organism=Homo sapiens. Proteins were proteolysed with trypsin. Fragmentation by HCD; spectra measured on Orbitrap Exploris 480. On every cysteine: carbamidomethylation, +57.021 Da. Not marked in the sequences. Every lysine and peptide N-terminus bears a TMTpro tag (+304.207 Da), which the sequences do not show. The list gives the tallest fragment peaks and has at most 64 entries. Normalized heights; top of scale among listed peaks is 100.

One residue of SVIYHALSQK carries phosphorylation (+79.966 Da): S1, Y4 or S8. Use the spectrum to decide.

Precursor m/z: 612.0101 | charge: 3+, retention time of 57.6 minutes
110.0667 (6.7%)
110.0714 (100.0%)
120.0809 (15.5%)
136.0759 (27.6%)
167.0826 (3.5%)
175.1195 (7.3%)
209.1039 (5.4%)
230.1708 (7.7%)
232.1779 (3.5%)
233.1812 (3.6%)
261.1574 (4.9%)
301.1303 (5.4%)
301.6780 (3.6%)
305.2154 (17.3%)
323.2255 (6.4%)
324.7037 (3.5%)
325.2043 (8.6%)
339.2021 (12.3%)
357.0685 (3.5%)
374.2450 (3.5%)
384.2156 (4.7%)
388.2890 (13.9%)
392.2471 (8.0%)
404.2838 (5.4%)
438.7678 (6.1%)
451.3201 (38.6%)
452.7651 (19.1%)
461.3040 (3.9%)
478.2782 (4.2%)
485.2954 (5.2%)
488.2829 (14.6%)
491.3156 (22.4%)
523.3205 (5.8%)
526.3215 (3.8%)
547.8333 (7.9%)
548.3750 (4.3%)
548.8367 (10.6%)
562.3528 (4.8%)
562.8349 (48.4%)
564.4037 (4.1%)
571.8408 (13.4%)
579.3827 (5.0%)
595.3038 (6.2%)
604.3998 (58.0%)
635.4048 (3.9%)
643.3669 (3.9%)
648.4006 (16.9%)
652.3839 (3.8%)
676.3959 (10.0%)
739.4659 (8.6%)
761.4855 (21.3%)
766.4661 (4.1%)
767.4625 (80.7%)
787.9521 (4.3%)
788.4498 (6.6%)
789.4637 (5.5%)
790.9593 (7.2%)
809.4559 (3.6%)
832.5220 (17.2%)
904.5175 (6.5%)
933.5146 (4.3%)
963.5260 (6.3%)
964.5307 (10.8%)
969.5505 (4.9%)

Fits S8, not Y4: b5++ at 452.7651, b6++ at 488.2829 and b4 at 767.4625. A fit to b2 at 491.3156, b3 at 604.3998 and b4 at 767.4625 is obtained with S8 and not with S1. The peptide is SVIYHALS(ph)QK; the site is S8.

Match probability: 99%
Annotation: imm H 110.0714, imm Y 136.0759, internal HA 209.1039, internal YH 301.1303, tag ion 305.2154, y3-H3PO4++ 324.7037, b1 392.2471, y1 451.3201, b5++ 452.7651, y6-H3PO4++ 485.2954, b6++ 488.2829, b2 491.3156, y2-NH3 562.3528, y2 579.3827, b3 604.3998, b9-H3PO4++ 643.3669, y3-H3PO4 648.4006, a4 739.4659, y4-H3PO4 761.4855, b4 767.4625, y5-H3PO4 832.5220, b5 904.5175